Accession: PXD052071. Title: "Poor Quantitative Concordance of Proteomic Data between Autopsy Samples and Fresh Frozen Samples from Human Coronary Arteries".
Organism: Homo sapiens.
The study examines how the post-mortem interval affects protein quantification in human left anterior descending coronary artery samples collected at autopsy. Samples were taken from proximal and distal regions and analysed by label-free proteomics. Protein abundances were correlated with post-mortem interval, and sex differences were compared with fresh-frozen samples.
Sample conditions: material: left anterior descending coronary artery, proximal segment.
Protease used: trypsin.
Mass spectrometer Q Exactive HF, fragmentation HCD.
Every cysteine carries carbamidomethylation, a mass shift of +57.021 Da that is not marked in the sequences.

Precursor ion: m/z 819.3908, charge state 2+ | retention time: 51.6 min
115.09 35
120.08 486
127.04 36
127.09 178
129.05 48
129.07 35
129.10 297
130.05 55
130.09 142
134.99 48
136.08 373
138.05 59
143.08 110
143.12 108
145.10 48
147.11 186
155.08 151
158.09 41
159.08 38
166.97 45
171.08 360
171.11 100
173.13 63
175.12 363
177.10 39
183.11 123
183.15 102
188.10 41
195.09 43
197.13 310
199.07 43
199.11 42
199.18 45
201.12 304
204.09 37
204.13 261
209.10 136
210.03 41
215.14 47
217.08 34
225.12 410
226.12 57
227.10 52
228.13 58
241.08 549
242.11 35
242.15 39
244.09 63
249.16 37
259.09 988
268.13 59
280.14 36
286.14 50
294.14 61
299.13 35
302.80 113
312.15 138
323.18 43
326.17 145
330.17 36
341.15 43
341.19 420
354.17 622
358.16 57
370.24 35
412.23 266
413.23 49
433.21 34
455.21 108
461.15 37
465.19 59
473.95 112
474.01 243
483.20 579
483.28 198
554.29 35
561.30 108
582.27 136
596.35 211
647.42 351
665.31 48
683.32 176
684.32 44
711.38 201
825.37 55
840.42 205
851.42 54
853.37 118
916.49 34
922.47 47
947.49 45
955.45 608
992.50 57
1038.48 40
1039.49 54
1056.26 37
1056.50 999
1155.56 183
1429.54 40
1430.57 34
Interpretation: (pyro)-QLEEVTDEDIAAHGK, probability 90%
Elemental formula: C69H108N18O28
Backbone bonds with an ion: 12 of 14
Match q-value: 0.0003
From protein: Versican core protein (VCAN, P13611)
Protein positions: 864-878
Taxon: Homo sapiens
Stretches of unproven order: Q1-L2, I10-A11
Assignments: 115.09 int AA-CO, 129.10 y1-H2O, 130.09 y1-NH3, 143.08 int AA, 147.11 y1, 173.13 int VT-CO, 183.11 int VT-H2O, 195.09 int HG, 197.13 a2, 199.07 int TD-H2O, 201.12 int VT, 204.13 y2, 209.10 int AH, 217.08 int TD, 225.12 b2, 241.08 int EE-H2O, 259.09 int EE, 280.14 int AAH, 312.15 int EVT-H2O, 323.18 y3-H2O, 326.17 a3, 330.17 int EVT, 341.19 y3, 354.17 b3, 358.16 int EEV, 412.23 y4, 455.21 a4, 461.15 int TDED, 465.19 b4-H2O, 483.20 b4, 582.27 b5, 596.35 y6, 665.31 b6-H2O, 683.32 b6, 711.38 y7, 840.42 y8, 955.45 y9, 1038.48 y10-H2O, 1056.50 y10, 1155.56 y11